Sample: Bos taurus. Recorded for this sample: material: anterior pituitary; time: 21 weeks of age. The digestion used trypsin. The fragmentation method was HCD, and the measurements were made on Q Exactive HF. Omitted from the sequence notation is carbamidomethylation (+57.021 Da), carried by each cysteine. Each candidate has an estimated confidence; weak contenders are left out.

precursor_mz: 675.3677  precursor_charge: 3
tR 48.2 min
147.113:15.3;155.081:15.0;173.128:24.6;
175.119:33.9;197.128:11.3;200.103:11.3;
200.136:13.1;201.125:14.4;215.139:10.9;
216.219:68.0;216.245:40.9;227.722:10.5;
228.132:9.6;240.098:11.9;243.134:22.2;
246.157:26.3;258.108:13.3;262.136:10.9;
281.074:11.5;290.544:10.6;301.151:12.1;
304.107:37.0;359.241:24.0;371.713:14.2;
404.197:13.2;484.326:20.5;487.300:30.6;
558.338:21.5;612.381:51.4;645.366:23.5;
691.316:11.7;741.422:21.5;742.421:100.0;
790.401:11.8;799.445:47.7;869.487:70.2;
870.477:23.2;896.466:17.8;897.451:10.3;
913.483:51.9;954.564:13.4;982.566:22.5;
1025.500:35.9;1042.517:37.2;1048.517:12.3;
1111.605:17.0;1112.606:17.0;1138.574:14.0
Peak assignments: 175.119 is y1; 246.157 is y2; 359.241 is y3; 487.300 is y4; 558.338 is y5; 645.366 is y6; 742.421 is y7; 371.713 is y7²⁺; 799.445 is y8; 913.483 is y9; 1042.517 is y10; 484.326 is b4; 612.381 is b5; 741.422 is b6; 869.487 is b7; 982.566 is b8; 1111.605 is b9; 896.466 is y9-NH3; 1025.500 is y10-NH3; 1138.574 is y11-NH3; 155.081 is internal GP; 197.128 is internal TL-H2O; 200.103 is internal AQ; 215.139 is internal TL; 240.098 is internal QE-H2O; 243.134 is internal LE; 258.108 is internal QE; 1112.606 is b9 iso1
Likeliest peptide: IRTLQEQLENGPSAQLAR
How sure: very high, 99%
Mods: none
Chemical formula: C85H146N28O29
Monoisotopic mass: 2023.0811 Da
Error: +0.1 ppm
Intensity explained: 68%
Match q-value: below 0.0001
Observed mass: 2023.081 Da